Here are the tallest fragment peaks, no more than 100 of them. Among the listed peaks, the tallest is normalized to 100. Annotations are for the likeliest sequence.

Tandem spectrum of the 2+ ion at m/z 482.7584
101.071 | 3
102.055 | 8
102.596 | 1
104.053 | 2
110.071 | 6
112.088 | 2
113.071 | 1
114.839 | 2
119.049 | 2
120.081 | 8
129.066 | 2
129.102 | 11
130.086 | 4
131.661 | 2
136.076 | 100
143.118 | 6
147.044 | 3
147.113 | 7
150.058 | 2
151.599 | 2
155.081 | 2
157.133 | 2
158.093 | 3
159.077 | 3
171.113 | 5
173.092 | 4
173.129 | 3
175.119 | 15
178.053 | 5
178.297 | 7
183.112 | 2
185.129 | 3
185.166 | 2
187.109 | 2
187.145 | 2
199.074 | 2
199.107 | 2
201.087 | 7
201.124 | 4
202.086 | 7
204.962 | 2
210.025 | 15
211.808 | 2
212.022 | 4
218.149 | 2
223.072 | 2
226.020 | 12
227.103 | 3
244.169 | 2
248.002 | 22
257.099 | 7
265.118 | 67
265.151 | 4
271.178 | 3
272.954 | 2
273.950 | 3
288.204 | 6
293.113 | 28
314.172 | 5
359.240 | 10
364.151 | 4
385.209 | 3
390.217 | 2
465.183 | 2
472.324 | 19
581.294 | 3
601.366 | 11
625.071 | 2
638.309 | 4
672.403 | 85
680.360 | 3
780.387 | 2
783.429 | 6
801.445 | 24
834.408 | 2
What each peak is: Imm-Y at 136.08, y6 at 672.40, a2 at 265.12, b2 at 293.11, y7 at 801.45, y4 at 472.32, y1 at 175.12, y5 at 601.37, y3 at 359.24, Imm-E at 102.06, int(EA) at 201.09, y7-H2O at 783.43, y2 at 288.20, int(AEL) at 314.17, b3 at 364.15, int(EA-CO) at 173.09, int(AELA) at 385.21, int(LA) at 185.13, y2-NH3 at 271.18, y1-NH3 at 158.09, int(LA-CO) at 157.13, Imm-R-NH3 at 112.09
Peptide: YEAELAIR (prob. 99%)
Modifications: none; Theoretical neutral mass: 963.5025 Da; Observed mass: 963.502 Da

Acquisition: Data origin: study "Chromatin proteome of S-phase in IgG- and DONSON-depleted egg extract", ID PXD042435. Origin (species): Xenopus laevis. Sample details: material: egg extract replicating chromatin; fraction: band 08. Cleaved with trypsin. Data acquired on Orbitrap Fusion Lumos.